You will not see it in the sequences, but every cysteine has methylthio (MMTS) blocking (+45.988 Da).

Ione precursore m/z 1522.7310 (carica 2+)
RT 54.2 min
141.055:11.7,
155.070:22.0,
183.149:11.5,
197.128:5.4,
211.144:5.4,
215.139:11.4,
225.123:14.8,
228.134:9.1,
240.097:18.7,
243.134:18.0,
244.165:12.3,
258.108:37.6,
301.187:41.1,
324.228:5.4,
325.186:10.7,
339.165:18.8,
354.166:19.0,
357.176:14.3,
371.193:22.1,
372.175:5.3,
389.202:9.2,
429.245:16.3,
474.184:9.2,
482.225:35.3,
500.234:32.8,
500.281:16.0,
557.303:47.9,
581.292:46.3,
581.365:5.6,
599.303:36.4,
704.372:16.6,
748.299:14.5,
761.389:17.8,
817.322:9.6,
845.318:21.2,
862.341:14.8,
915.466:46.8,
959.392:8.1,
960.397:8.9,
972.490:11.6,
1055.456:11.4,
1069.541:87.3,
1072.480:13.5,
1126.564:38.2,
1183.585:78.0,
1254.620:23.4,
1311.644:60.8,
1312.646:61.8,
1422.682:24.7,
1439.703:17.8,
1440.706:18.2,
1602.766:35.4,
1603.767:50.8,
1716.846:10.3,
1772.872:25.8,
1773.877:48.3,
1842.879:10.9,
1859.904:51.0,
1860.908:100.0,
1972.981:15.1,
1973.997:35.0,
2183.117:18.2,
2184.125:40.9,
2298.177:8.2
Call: ELEQVCNPIISGLYQGAGGPGPGGFGAQGPK
Probability: 0.99
Mods: only the fixed ones | Molecular formula: C133H206N36O42S2 | Calculated mass: 3043.4532 Da | Mass error: -1.9 ppm | Bond coverage: 26 of 30 | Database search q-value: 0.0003 | Taxon: Homo sapiens | Order not shown by the fragments: E1-L2, G12-L13, P22-G23, P30-K31
What each peak is:
141.055:11.7 (?),
155.070:22.0 (?),
183.149:11.5 (internal-PI-CO),
197.128:5.4 (?),
211.144:5.4 (internal-PI),
215.139:11.4 (a(2)),
225.123:14.8 (b(2)-H2O),
228.134:9.1 (internal-QV),
240.097:18.7 (internal-EQ-H2O),
243.134:18.0 (b(2)),
244.165:12.3 (y(2)),
258.108:37.6 (internal-EQ),
301.187:41.1 (y(3)),
324.228:5.4 (internal-PII),
325.186:10.7 (internal-NPI),
339.165:18.8 (internal-EQV-H2O),
354.166:19.0 (b(3)-H2O),
357.176:14.3 (internal-EQV),
371.193:22.1 (internal-LEQ),
372.175:5.3 (b(3)),
389.202:9.2 (?),
429.245:16.3 (y(4)),
474.184:9.2 (internal-CNPI),
482.225:35.3 (b(4)-H2O),
500.234:32.8 (b(4)),
500.281:16.0 (y(5)),
557.303:47.9 (y(6)),
581.292:46.3 (b(5)-H2O),
581.365:5.6 (internal-PIISGL),
599.303:36.4 (b(5)),
704.372:16.6 (y(7)),
748.299:14.5 (b(6)),
761.389:17.8 (y(8)),
817.322:9.6 (?),
845.318:21.2 (b(7)-NH3),
862.341:14.8 (b(7)),
915.466:46.8 (y(10)),
959.392:8.1 (b(8)),
960.397:8.9 (b(8) M+1),
972.490:11.6 (y(11)),
1055.456:11.4 (b(9)-NH3),
1069.541:87.3 (y(12)),
1072.480:13.5 (b(9)),
1126.564:38.2 (y(13)),
1183.585:78.0 (y(14)),
1254.620:23.4 (y(15)),
1311.644:60.8 (y(16)),
1312.646:61.8 (y(16) M+1),
1422.682:24.7 (y(17)-NH3),
1439.703:17.8 (y(17)),
1440.706:18.2 (y(17) M+1),
1602.766:35.4 (y(18)),
1603.767:50.8 (y(18) M+1),
1716.846:10.3 (?),
1772.872:25.8 (y(20)),
1773.877:48.3 (y(20) M+1),
1842.879:10.9 (y(21)-NH3),
1859.904:51.0 (y(21)),
1860.908:100.0 (y(21) M+1),
1972.981:15.1 (y(22)),
1973.997:35.0 (y(22) M+1),
2183.117:18.2 (y(24)),
2184.125:40.9 (y(24) M+1),
2298.177:8.2 (?)

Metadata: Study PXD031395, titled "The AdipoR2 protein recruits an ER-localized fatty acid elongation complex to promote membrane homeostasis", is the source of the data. Species listed for the study: Caenorhabditis elegans and Homo sapiens. Sample conditions: strain: HEK293; material: cells; genotype: HA::AdipoR2 stable expression; extract: anti-HA immunoprecipitate; method: Q Exactive HF, HCD. Enzyme: trypsin. Precursor fragmentation: HCD.